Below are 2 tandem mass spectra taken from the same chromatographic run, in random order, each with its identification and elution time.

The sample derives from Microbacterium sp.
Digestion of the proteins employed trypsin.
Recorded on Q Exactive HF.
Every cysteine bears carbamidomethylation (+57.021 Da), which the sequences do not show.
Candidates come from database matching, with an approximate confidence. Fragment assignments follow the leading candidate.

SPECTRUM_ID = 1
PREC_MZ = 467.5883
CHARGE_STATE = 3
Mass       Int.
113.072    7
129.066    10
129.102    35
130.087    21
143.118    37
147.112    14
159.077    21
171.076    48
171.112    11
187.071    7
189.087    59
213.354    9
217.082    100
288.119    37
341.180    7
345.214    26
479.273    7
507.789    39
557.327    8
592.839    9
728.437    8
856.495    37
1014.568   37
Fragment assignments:
y1 +K	147.11
y3 +PT	345.21
y6 +NRL	728.44
y8 +GA	856.50
y9(2+) +T	479.27
y10 +G	1014.57
y10(2+)	507.79
y11(2+) +V	557.33
y12(2+) +A	592.84
b2 +TD	217.08
b3 +A	288.12
y1-H2O	129.10
y1-NH3	130.09
a2	189.09
GA internal	129.07
AV-CO internal	143.12
GT internal	159.08
AV internal	171.11
DA internal	187.07
Likeliest peptide: TDAVGTGANRLPTK, firm
Retention time: 26.7 min

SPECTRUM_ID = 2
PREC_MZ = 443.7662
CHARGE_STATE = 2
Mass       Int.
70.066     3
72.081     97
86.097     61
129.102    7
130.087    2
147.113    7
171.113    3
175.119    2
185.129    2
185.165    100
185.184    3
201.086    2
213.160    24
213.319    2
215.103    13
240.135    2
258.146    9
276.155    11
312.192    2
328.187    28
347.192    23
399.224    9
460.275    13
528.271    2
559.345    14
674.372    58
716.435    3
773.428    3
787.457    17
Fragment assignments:
y1 +K	147.11
y2 +E	276.16
y3 +A	347.19
y4 +L	460.28
y5 +V	559.35
y6 +D	674.37
y7 +L	787.46
b2 +VL	213.16
b3 +D	328.19
y1-H2O	129.10
y1-NH3	130.09
y2-H2O	258.15
a2	185.17
LA internal	185.13
AE internal	201.09
DV internal	215.10
DVLA internal	399.22
imm. V	72.08
imm. L/I	86.10
Likeliest peptide: VLDVLAEK, firm
Retention time: 55.4 min